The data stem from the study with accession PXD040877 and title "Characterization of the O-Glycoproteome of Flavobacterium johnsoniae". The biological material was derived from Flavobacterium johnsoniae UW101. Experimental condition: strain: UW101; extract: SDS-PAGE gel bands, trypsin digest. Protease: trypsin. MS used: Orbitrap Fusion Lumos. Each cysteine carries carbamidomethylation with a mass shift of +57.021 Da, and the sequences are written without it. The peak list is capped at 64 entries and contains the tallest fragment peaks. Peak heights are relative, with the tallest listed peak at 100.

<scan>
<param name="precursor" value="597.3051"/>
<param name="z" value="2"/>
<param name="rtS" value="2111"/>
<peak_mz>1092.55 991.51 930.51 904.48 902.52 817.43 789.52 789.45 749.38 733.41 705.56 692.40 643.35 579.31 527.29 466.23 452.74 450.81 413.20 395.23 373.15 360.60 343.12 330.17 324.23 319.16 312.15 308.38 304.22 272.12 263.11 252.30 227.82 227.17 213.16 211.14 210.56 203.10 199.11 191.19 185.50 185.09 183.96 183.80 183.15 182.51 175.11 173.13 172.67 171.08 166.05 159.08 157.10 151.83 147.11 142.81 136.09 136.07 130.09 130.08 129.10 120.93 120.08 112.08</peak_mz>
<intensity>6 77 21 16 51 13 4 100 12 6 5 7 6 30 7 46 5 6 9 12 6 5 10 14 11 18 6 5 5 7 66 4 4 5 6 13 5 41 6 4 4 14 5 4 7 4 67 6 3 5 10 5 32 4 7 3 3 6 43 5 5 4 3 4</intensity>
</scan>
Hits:
- TTSDPIIFGDK (confidence 99%)
Monoisotopic mass: 1192.5976 Da
Share of listed intensity explained: 60%
Cleavages seen: 9 of 10
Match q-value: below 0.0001
Precursor neutral mass: 1192.596 Da
Stretches of unproven order: G9-D10
Matched peaks:
- 789.45: y(7)
- 991.51: y(9)
- 175.11: a(2)
- 466.23: y(4)
- 130.09: y(1)-NH3
- 203.10: b(2)
- 579.31: y(5)
- 319.16: y(3)
- 904.48: y(8)
- 185.09: b(2)-H2O
- 211.14: PI internal
- 395.23: y(7)++
- 324.23: PII internal
- 413.20: SDPI internal
- 183.15: PI-CO internal
- 272.12: b(3)-H2O
- 692.40: y(6)
- 147.11: y(1)
- 1092.55: y(10)
- 643.35: PIIFGD internal
- 129.10: y(1)-H2O
- 452.74: y(8)++
- 227.17: II internal
- 120.08: F immonium